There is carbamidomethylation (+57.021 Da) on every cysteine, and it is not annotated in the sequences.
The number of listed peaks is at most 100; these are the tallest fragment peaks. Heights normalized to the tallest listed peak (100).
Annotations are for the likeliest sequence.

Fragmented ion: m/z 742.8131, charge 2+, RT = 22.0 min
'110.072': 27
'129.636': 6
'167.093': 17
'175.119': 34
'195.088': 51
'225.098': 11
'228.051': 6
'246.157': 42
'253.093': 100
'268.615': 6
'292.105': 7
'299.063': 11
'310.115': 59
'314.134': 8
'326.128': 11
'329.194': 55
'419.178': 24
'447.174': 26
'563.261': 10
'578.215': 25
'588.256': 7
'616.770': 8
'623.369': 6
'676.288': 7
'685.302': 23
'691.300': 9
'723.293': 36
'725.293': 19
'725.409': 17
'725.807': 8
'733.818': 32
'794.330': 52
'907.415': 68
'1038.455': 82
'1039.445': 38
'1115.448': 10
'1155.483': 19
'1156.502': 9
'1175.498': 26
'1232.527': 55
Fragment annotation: 110.072 -> Imm-H, 167.093 -> internal HG-CO, 175.119 -> y1, 195.088 -> internal HG, 225.098 -> a2, 246.157 -> y2, 253.093 -> b2, 292.105 -> b3-H2O, 310.115 -> b3, 326.128 -> internal GHM, 419.178 -> a4, 447.174 -> b4, 563.261 -> y5, 578.215 -> b5, 588.256 -> y10^2, 616.770 -> y11^2, 685.302 -> y12^2, 691.300 -> b6, 723.293 -> y6, 794.330 -> y7, 907.415 -> y8, 1038.455 -> y9, 1232.527 -> y11
Match: DHGHMLACGMEAR [very high, 99%]
Calculated monoisotopic mass: 1483.6119 Da
Matched intensity: 73%
Bond coverage: 10 of 12
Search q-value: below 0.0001
From protein: Pyruvate dehydrogenase E1 component subunit alpha (pdhA, A1B8W4)
Taxon: Paracoccus denitrificans

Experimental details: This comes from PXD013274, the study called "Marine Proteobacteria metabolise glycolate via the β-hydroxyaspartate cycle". The sample under study is from Paracoccus denitrificans PD1222. Sample conditions: strain: PD1222; material: cells; time: mid-exponential phase; extract: SDS lysate, tryptic peptides (SP3). Protease: trypsin. What were the spectra measured on? Q Exactive.